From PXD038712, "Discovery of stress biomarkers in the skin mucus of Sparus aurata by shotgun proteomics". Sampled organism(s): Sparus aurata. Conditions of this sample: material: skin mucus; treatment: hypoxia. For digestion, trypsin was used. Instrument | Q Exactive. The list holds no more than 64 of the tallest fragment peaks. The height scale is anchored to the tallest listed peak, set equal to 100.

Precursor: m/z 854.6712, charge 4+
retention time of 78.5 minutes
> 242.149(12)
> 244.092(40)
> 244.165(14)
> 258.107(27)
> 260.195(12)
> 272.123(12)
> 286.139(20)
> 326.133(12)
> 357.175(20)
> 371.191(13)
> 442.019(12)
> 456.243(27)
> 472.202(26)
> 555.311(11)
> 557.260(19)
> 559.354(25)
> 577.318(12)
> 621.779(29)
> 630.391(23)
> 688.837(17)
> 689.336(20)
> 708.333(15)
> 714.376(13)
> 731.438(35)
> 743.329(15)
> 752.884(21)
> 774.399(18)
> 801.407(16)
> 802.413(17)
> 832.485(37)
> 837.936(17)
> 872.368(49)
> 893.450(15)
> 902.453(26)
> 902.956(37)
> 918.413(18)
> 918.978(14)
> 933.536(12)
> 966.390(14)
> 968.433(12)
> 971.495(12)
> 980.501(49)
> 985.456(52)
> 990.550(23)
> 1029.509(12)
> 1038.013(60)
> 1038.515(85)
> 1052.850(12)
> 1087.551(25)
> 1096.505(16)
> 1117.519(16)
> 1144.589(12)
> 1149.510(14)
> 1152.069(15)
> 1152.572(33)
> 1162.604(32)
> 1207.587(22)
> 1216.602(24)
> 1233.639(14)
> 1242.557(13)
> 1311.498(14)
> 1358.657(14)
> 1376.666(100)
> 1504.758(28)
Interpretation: NEQDKQEIQEVDGVEAVKPTETFSHSETLK
ID confidence: near certain
Calculated mass: 3414.6427 Da
Precursor error: +3.8 ppm
Matched intensity: 71%
Backbone bonds with an ion: 17 of 29
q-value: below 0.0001
Neutral mass: 3414.656 Da
Residues whose order the peaks leave open: N1-E2, Q3-Q6, G13-V14, P19-F23, S26-T28, L29-K30
Ions assigned: 260.195 [y2], 577.318 [y5], 714.376 [y6], 801.407 [y7], 1376.666 [y12], 688.837 [y12++], 1504.758 [y13], 752.884 [y13++], 802.413 [y14++], 837.936 [y15++], 902.453 [y16++], 980.501 [y18++], 1038.013 [y19++], 1087.551 [y20++], 1152.069 [y21++], 244.092 [b2], 743.329 [b6], 872.368 [b7], 985.456 [b8], 557.260 [b9++], 1242.557 [b10], 621.779 [b10++], 1358.657 [y12-H2O], 893.450 [y16-H2O++], 971.495 [y18-H2O++], 1029.509 [y19-NH3++], 1207.587 [y22-NH3++], 968.433 [b8-NH3], 242.149 [internal-IQ], 258.107 [internal-EQ], 272.123 [internal-VDG], 286.139 [internal-GVE], 357.175 [internal-QEV], 371.191 [internal-QEI], 456.243 [internal-KPTE], 472.202 [internal-QEVD], 689.336 [y12++ M+1], 902.956 [y16++ M+1], 1038.515 [y19++ M+1], 1152.572 [y21++ M+1]